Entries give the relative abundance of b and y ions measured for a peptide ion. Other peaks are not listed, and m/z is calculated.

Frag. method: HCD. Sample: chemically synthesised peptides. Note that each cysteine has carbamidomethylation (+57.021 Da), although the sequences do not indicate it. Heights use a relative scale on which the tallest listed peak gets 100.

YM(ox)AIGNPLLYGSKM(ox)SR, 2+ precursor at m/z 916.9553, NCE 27
175.119 <16> [y1]
262.151 <7> [y2]
311.106 <45> [b2]
382.143 <69> [b3]
495.227 <23> [b4]
584.313 <12> [y10^2]
624.313 <6> [y5]
666.292 <18> [b6]
669.845 <12> [y12^2]
681.335 <46> [y6]
726.387 <7> [y13^2]
761.906 <28> [y14^2]
835.424 <11> [y15^2]
844.398 <43> [y7]
876.428 <24> [b8]
957.482 <29> [y8]
989.512 <16> [b9]
1070.566 <8> [y9]
1152.576 <6> [b10]
1167.619 <100> [y10]
1281.662 <13> [y11]
1338.683 <60> [y12]
1451.767 <8> [y13]
1522.805 <13> [y14]

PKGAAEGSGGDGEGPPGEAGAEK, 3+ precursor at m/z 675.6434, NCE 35
147.113 <7> [y1]
226.155 <9> [b2]
276.155 <4> [y2]
283.176 <2> [b3]
347.193 <3> [y3]
354.214 <3> [b4]
379.688 <15> [y8^2]
404.214 <10> [y4]
425.251 <4> [b5]
428.214 <74> [y9^2]
456.725 <6> [y10^2]
464.212 <10> [b11^2]
475.251 <13> [y5]
492.723 <6> [b12^2]
554.293 <7> [b6]
557.244 <7> [b13^2]
585.755 <8> [b14^2]
604.294 <5> [y6]
611.315 <6> [b7]
634.281 <4> [b15^2]
661.315 <20> [y7]
698.347 <5> [b8]
755.368 <3> [b9]
758.368 <100> [y8]
812.390 <6> [b10]
855.421 <41> [y9]
912.442 <36> [y10]
927.417 <10> [b11]
984.438 <11> [b12]
1041.485 <4> [y11]
1098.506 <4> [y12]
1113.481 <14> [b13]
1170.502 <21> [b14]

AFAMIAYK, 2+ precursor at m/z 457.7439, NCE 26
147.113 <29> [y1]
219.113 <32> [b2]
310.176 <15> [y2]
381.213 <14> [y3]
625.338 <13> [y5]
696.375 <100> [y6]

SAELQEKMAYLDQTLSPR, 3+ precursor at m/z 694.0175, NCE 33
159.076 <44> [b2]
175.119 <15> [y1]
272.172 <31> [y2]
288.119 <53> [b3]
359.204 <58> [y3]
401.203 <13> [b4]
472.288 <53> [y4]
494.742 <2> [b9^2]
529.262 <9> [b5]
573.336 <79> [y5]
658.304 <15> [b6]
701.394 <70> [y6]
711.874 <7> [y12^2]
776.395 <3> [y13^2]
786.399 <9> [b7]
816.421 <100> [y7]
840.425 <6> [y14^2]
896.967 <7> [y15^2]
917.440 <18> [b8]
929.505 <43> [y8]
961.488 <3> [y16^2]
988.477 <45> [b9]
1092.568 <26> [y9]
1151.540 <21> [b10]
1163.605 <14> [y10]
1264.624 <2> [b11]
1294.646 <12> [y11]
1379.651 <3> [b12]

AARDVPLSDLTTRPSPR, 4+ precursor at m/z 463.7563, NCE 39
143.081 <2> [b2]
175.119 <12> [y1]
207.608 <5> [b4^2]
228.632 <1> [y4^2]
257.143 <6> [b5^2]
272.172 <4> [y2]
299.183 <5> [b3]
305.669 <30> [b6^2]
306.682 <3> [y5^2]
357.206 <5> [y6^2]
359.204 <3> [y3]
362.211 <1> [b7^2]
407.730 <18> [y7^2]
414.210 <73> [b4]
447.249 <1> [y12^3]
456.257 <37> [y4]
464.272 <82> [y8^2]
513.278 <97> [b5]
521.786 <25> [y9^2]
565.302 <100> [y10^2]
594.327 <1> [y16^3]
610.331 <2> [b6]
612.358 <1> [y5]
621.844 <30> [y11^2]
670.370 <8> [y12^2]
713.405 <1> [y6]
723.415 <6> [b7]
814.453 <1> [y7]
925.474 <4> [b9]

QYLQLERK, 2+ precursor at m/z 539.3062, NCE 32
147.113 <7> [y1]
292.129 <26> [b2]
303.214 <30> [y2]
337.203 <10> [y5^2]
393.745 <22> [y6^2]
405.213 <21> [b3]
432.257 <31> [y3]
466.253 <69> [b7^2]
475.277 <11> [y7^2]
533.272 <2> [b4]
545.341 <75> [y4]
646.356 <1> [b5]
673.399 <84> [y5]
786.483 <100> [y6]
931.500 <3> [b7]
949.547 <15> [y7]

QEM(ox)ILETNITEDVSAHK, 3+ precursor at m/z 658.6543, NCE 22
147.113 <4> [y1]
258.108 <5> [b2]
284.172 <2> [y2]
393.193 <3> [y7^2]
442.241 <5> [y4]
443.717 <18> [y8^2]
500.259 <3> [y9^2]
541.309 <5> [y5]
557.280 <11> [y10^2]
607.804 <35> [y11^2]
656.336 <13> [y6]
672.326 <63> [y12^2]
728.868 <100> [y13^2]
760.355 <9> [b6]
785.379 <61> [y7]
858.927 <22> [y15^2]
886.427 <63> [y8]
923.449 <4> [y16^2]
975.445 <18> [b8]
999.511 <10> [y9]

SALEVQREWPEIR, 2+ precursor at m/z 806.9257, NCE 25
175.119 <27> [y1]
288.203 <100> [y2]
401.203 <6> [b4]
500.271 <4> [b5]
514.298 <14> [y4]
606.828 <23> [y9^2]
628.330 <5> [b6]
700.378 <30> [y5]
727.891 <4> [y11^2]
784.431 <8> [b7]
829.420 <7> [y6]
913.474 <31> [b8]
1099.553 <20> [b9]
1325.648 <86> [b11]
1438.733 <21> [b12]

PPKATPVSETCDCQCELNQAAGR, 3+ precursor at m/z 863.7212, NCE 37
175.119 <23> [y1]
232.140 <36> [y2]
303.178 <38> [y3]
374.215 <50> [y4]
454.248 <17> [b9^2]
495.293 <32> [b5]
502.273 <34> [y5]
616.316 <100> [y6]
642.300 <21> [b12^2]
691.414 <29> [b7]
729.400 <82> [y7]
858.443 <54> [y8]
1008.536 <22> [b10]
1018.473 <81> [y9]
1146.532 <27> [y10]
1283.594 <22> [b12]

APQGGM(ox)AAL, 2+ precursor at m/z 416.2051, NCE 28
132.102 <58> [y1]
169.097 <2> [b2]
203.139 <13> [y2]
297.156 <2> [b3]
354.177 <2> [b4]
411.199 <11> [b5]
558.234 <54> [b6]
629.271 <100> [b7]
700.308 <18> [b8]

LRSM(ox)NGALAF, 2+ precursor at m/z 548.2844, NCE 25
166.086 <65> [y1]
237.123 <56> [y2]
270.192 <4> [b2]
338.166 <5> [b6^2]
350.207 <5> [y3]
373.684 <30> [b7^2]
430.226 <39> [b8^2]
465.745 <25> [b9^2]
504.260 <2> [b4]
618.303 <2> [b5]
675.324 <4> [b6]
746.361 <74> [b7]
826.376 <1> [y8]
859.445 <100> [b8]
930.483 <54> [b9]
982.477 <2> [y9]

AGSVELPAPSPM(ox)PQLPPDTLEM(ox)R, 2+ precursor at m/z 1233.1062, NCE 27
175.119 <6> [y1]
315.166 <3> [b4]
322.154 <6> [y2]
444.209 <13> [b5]
451.197 <5> [y3]
557.293 <27> [b6]
564.281 <4> [y4]
654.346 <4> [b7]
665.329 <10> [y5]
725.383 <30> [b8]
778.876 <6> [y13^2]
780.356 <2> [y6]
822.392 <3> [y14^2]
870.918 <24> [y15^2]
877.408 <7> [y7]
909.468 <12> [b10]
954.963 <90> [y17^2]
974.461 <100> [y8]
1011.505 <23> [y18^2]
1076.027 <2> [y19^2]
1087.545 <7> [y9]
1153.556 <11> [b12]
1169.077 <2> [y21^2]
1215.604 <4> [y10]
1312.657 <19> [y11]
1378.667 <2> [b14]
1491.751 <25> [b15]
1556.745 <12> [y13]
1643.777 <2> [y14]
1740.829 <22> [y15]
1908.919 <21> [y17]

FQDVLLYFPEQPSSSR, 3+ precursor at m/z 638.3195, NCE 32
175.119 <15> [y1]
262.151 <2> [y2]
267.138 <12> [y5^2]
276.134 <10> [b2]
331.167 <30> [y6^2]
349.183 <2> [y3]
391.161 <11> [b3]
436.215 <9> [y4]
444.215 <36> [y8^2]
490.230 <7> [b4]
517.749 <14> [y9^2]
533.268 <100> [y5]
603.314 <8> [b5]
661.326 <23> [y6]
716.398 <13> [b6]
790.369 <13> [y7]
879.461 <8> [b7]
887.422 <64> [y8]
1026.530 <3> [b8]
1197.553 <2> [y10]
1252.625 <1> [b10]